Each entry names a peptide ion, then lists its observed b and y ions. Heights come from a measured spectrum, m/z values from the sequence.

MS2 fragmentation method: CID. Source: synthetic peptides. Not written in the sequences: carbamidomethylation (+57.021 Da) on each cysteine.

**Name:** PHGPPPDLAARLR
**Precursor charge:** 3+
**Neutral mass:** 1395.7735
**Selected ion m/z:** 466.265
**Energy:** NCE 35
|m/e|Rel. Int. (%)|Annotation|
|:---|:---|:---|
|146.574|1|b3++|
|175.119|2|y1+|
|195.100|1|b4++|
|235.119|27|b2+|
|258.174|1|y4++|
|288.203|1|y2+|
|292.140|3|b3+|
|292.153|3|b6++|
|349.666|1|b7++|
|350.235|38|y6++|
|389.193|1|b4+|
|406.208|1|b8++|
|441.727|6|b9++|
|456.275|3|y8++|
|477.246|1|b10++|
|486.246|1|b5+|
|504.801|2|y9++|
|515.341|2|y4+|
|553.327|22|y10++|
|555.296|2|b11++|
|581.838|100|y11++|
|586.378|10|y5+|
|650.368|7|y12++|
|698.326|6|b7+|
|699.462|3|y6+|
|811.410|1|b8+|
|814.489|1|y7+|
|882.447|1|b9+|
|911.542|1|y8+|

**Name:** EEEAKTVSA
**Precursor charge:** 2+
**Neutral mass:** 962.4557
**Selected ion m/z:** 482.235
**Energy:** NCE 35
|m/e|Rel. Int. (%)|Annotation|
|:---|:---|:---|
|177.087|100|y2+|
|259.092|8|b2+|
|276.155|6|y3+|
|294.137|1|b5++|
|353.193|18|y7++|
|377.203|28|y4+|
|388.135|3|b3+|
|394.195|1|b7++|
|437.711|21|b8++|
|459.172|5|b4+|
|505.298|79|y5+|
|576.335|31|y6+|
|587.267|1|b5+|
|688.315|1|b6+|
|705.378|27|y7+|
|787.383|11|b7+|
|874.415|2|b8+|

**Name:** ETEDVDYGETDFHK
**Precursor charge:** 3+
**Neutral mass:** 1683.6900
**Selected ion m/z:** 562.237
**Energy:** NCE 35
|m/e|Rel. Int. (%)|Annotation|
|:---|:---|:---|
|216.124|1|y3++|
|231.098|1|b2+|
|273.637|1|y4++|
|284.172|1|y2+|
|324.161|7|y5++|
|360.140|1|b3+|
|388.682|1|y6++|
|417.193|20|y7++|
|431.240|3|y3+|
|475.167|1|b4+|
|498.725|42|y8++|
|546.267|2|y4+|
|556.238|8|y9++|
|574.235|1|b5+|
|605.772|64|y10++|
|647.315|7|y5+|
|663.286|100|y11++|
|689.262|1|b6+|
|727.807|34|y12++|
|769.799|1|b13++|
|776.357|3|y6+|
|778.331|1|y13++|
|833.379|19|y7+|
|852.326|1|b7+|
|909.347|1|b8+|
|996.442|1|y8+|
|1038.390|1|b9+|
|1111.469|1|y9+|
|1254.464|1|b11+|

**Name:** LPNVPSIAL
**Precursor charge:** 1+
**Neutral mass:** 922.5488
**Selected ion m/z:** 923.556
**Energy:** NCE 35
|m/e|Rel. Int. (%)|Annotation|
|:---|:---|:---|
|316.223|2|y3+|
|325.187|4|b3+|
|403.255|1|y4+|
|424.255|32|b4+|
|500.308|100|y5+|
|521.308|3|b5+|
|599.376|12|y6+|
|608.340|14|b6+|
|713.419|4|y7+|
|721.424|81|b7+|
|792.461|68|b8+|
|810.472|21|y8+|